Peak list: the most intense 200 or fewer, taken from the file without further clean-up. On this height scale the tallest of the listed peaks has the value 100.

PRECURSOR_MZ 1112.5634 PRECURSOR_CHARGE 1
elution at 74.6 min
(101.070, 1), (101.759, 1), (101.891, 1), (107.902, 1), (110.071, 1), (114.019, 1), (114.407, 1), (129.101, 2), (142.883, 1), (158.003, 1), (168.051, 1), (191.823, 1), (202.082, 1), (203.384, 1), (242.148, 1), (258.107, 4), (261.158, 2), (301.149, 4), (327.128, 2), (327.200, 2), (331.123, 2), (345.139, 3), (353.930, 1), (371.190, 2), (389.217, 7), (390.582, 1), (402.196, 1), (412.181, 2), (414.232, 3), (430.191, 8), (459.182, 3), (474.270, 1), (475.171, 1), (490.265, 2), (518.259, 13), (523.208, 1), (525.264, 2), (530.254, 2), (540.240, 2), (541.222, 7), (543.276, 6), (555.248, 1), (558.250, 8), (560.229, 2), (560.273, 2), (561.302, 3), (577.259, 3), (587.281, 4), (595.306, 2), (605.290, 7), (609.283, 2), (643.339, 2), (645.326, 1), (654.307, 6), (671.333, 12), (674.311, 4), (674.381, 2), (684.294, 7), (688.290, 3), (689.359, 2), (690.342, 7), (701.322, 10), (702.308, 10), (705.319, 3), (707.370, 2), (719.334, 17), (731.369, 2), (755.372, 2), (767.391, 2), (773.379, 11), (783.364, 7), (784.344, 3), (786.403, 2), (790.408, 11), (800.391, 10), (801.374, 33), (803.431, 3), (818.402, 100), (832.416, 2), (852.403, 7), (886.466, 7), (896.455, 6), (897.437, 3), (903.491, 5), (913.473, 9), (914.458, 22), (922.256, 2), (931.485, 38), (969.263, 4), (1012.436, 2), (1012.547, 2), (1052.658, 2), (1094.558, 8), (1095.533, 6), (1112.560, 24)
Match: FLQESNVLY
Confidence: very high
Lower-ranked matches: -
Formula: C52H77N11O16; Theoretical neutral mass: 1111.5550 Da; Mass error: +1.0 ppm; Matched intensity: 68%; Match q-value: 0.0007; From protein: Signal transducer and activator of transcription 3 (STAT3, P40763); Residues: 71-79; Residues the ladder does not order: F1-L2
Ion assignments:
* 101.070 = imm Q
* 202.082 = SN internal
* 242.148 = LQ internal
* 258.107 = QE internal
* 261.158 = b2
* 301.149 = SNV internal
* 327.128 = QES-18 internal
* 327.200 = NVL internal
* 331.123 = ESN internal
* 345.139 = QES internal
* 371.190 = LQE internal
* 389.217 = b3
* 414.232 = SNVL internal
* 430.191 = ESNV internal
* 459.182 = QESN internal
* 490.265 = y4-18
* 518.259 = b4
* 587.281 = b5-18
* 595.306 = y5
* 605.290 = b5
* 701.322 = b6-18
* 702.308 = b6-17
* 719.334 = b6
* 790.408 = a7
* 800.391 = b7-18
* 801.374 = b7-17
* 818.402 = b7
* 852.403 = y7
* 903.491 = a8
* 913.473 = b8-18
* 914.458 = b8-17
* 931.485 = b8
* 1095.533 = parent-17
* 1112.560 = parent

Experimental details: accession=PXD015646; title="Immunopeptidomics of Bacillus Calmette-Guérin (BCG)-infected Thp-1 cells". Experimental condition: organism: Homo sapiens infected with Mycobacterium bovis BCG; strain: THP-1; material: macrophage-like cells (PMA-differentiated); treatment: infection with BCG-GFP; extract: HLA class I-bound peptides (W6/32 immunoprecipitation); fraction: pooled even HPLC fractions. The experiment did not involve protease digestion of the sample. Mass spectrometer used: Orbitrap Fusion Lumos.